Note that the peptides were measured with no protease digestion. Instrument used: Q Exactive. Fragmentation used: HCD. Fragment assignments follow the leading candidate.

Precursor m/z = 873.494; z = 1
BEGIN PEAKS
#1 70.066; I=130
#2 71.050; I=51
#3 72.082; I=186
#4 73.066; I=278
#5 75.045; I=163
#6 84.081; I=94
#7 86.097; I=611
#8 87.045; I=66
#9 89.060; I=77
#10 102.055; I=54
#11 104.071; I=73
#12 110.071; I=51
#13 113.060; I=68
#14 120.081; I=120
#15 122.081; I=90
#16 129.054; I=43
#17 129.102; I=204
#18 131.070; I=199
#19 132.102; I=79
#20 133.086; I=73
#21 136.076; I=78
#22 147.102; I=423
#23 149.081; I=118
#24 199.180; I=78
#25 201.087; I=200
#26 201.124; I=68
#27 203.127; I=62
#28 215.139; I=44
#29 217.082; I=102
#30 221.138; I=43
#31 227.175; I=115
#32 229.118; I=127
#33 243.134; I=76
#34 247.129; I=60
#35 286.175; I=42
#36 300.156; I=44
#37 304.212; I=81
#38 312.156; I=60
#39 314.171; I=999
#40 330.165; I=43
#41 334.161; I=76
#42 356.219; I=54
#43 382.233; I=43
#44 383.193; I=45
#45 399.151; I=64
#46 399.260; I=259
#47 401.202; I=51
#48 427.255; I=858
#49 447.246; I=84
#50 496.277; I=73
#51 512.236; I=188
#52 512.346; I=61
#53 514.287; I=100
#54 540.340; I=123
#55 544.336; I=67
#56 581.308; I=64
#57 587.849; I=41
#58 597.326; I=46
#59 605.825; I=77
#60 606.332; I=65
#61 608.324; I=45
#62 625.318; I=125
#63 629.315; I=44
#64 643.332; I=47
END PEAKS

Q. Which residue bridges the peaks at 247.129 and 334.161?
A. It works out to 87.032, which fits serine (S) (residue mass 87.032).

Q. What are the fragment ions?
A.
* 247.129 = y2
* 334.161 = y3
* 447.246 = y4
* 201.087 = b2
* 314.171 = b3
* 427.255 = b4
* 540.340 = b5
* 229.118 = y2-H2O
* 286.175 = a3
* 399.260 = a4
* 512.346 = a5
* 312.156 = internal-ISE-H2O
* 330.165 = internal-ISE
* 356.219 = internal-ELI
* 72.082 = imm(V)
* 86.097 = imm(L/I)
* 102.055 = imm(E)

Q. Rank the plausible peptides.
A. {"AELIISEV": 0.85}

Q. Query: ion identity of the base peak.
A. m/z 314.171 is assigned as b3, that is, the first 3 residues (AEL), charge 1+.

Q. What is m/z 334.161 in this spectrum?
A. The identity of the m/z 334.161 peak is y3: the last 3 residues (SEV), charge 1+.